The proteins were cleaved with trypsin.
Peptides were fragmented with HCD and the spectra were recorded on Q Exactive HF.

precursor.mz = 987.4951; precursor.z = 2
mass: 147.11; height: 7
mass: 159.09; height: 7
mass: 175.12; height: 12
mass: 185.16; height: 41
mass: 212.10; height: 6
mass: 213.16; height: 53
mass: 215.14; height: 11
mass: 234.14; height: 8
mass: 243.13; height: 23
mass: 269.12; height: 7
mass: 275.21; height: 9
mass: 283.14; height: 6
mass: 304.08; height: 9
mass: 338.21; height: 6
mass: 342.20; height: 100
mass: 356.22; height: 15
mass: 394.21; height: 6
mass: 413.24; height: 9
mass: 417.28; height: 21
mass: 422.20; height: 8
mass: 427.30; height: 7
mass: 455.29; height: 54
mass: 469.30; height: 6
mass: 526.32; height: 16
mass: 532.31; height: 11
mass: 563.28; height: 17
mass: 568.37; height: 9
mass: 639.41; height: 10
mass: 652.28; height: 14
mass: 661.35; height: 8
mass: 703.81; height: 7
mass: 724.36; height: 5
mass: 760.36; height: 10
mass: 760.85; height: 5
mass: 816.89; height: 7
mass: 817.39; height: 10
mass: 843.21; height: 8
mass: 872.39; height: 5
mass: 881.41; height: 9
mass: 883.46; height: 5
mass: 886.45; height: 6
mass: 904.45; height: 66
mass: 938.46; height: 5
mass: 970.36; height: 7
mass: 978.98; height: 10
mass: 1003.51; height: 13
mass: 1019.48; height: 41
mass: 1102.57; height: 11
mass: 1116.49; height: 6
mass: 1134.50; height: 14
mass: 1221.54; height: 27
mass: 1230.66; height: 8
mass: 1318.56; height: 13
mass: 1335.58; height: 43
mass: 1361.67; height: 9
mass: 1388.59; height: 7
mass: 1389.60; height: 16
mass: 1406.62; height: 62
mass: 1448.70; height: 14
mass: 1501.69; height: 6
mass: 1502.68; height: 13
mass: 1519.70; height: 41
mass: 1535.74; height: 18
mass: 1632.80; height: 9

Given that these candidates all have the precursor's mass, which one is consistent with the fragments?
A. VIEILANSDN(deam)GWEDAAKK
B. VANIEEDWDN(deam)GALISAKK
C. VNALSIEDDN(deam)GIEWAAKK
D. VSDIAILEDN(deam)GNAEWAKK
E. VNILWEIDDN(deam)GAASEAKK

Answer: A, VIEILANSDN(deam)GWEDAAKK.

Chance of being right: 0.99
Marked peaks:
147.11 → y1
275.21 → y2
417.28 → y4
532.31 → y5
661.35 → y6
904.45 → y8
1019.48 → y9
1134.50 → y10
1221.54 → y11
1335.58 → y12
1406.62 → y13
703.81 → y13^2
1519.70 → y14
760.36 → y14^2
1632.80 → y15
816.89 → y15^2
881.41 → y16^2
213.16 → b2
342.20 → b3
455.29 → b4
568.37 → b5
639.41 → b6
886.45 → y8-H2O
1116.49 → y10-H2O
1318.56 → y12-NH3
1389.60 → y13-NH3
1501.69 → y14-H2O
1502.68 → y14-NH3
185.16 → a2
978.98 → parent-NH3^2
215.14 → int IE-CO
243.13 → int IE
338.21 → int IEI-H2O
356.22 → int IEI
469.30 → int IEIL
159.09 → imm(W)